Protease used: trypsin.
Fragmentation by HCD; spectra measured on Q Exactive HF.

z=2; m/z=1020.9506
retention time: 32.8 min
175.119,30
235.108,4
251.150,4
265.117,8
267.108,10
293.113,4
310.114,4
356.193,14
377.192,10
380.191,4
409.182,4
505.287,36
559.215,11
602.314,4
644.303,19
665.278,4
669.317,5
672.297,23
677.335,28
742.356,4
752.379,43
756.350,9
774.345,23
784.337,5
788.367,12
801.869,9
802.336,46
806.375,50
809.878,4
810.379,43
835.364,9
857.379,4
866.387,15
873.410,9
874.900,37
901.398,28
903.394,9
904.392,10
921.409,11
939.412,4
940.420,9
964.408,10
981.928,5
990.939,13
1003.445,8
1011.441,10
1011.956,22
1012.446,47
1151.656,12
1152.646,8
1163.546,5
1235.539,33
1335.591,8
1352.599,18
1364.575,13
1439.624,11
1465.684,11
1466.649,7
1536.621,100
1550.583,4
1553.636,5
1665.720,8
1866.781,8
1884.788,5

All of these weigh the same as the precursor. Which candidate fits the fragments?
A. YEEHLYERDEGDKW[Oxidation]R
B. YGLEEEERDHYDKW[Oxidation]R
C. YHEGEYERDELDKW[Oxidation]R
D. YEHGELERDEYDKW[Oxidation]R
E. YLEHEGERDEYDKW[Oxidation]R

Which one? A, YEEHLYERDEGDKW[Oxidation]R.

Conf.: probable
Annotation:
175.119,y1
251.150,int(HL)
265.117,a2
267.108,int(EH)
293.113,b2
377.192,y2
380.191,int(EHL)
505.287,y3
559.215,b4
644.303,a5
672.297,b5
677.335,y5
788.367,y6-H2O
801.869,y12-NH3++
806.375,y6
810.379,y12++
835.364,b6
866.387,y13-NH3++
874.900,y13++
903.394,y7-H2O
904.392,y7-H2O M+1
921.409,y7
939.412,y14++
964.408,b7
1011.956,precursor-H2O++
1012.446,precursor-NH3++
1235.539,b9
1364.575,b10
1536.621,b12
1866.781,b14